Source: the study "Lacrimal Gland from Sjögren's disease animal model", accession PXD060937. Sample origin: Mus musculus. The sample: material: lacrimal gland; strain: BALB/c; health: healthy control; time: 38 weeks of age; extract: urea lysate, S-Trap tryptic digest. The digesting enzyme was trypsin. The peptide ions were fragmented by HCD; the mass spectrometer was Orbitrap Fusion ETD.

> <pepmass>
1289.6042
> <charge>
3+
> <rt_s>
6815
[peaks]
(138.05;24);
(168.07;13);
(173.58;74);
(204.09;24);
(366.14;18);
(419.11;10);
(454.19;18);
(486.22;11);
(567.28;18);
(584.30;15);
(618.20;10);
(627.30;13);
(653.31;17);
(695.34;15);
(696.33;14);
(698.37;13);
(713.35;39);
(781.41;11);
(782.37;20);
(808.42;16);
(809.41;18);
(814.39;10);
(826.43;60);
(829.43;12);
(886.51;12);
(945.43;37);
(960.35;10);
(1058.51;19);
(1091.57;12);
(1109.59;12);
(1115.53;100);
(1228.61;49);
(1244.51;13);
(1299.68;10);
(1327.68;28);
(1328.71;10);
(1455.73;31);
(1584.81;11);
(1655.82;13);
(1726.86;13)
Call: QVQDLELPSVEVDPC[+45.9877]GDAQAAAEGAVLGLYEYDDLK, 90%
Modified residues: methylthio (MMTS) blocking on C15
Molecular formula: C167H260N40O61S2
Calculated mass: 3865.7914 Da
Explained intensity: 70%
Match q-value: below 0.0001
Species: Mus musculus
Order taken from the database: Q1-L5, P8-V10, E11-A20, G24-A25, Y32-K36
Peak annotations: 653.31 y5, 782.37 y6, 945.43 y7, 1058.51 y8, 1115.53 y9, 1228.61 y10, 1327.68 y11, 1455.73 y13, 1584.81 y14, 1655.82 y15, 1726.86 y16, 584.30 b5, 713.35 b6, 826.43 b7, 1109.59 b10, 454.19 b4-17, 567.28 b5-17, 695.34 b6-18, 696.33 b6-17, 808.42 b7-18, 809.41 b7-17, 1091.57 b10-18, 419.11 DPC[+45.9877]G internal, 486.22 QDLE internal, 627.30 PSVEVD internal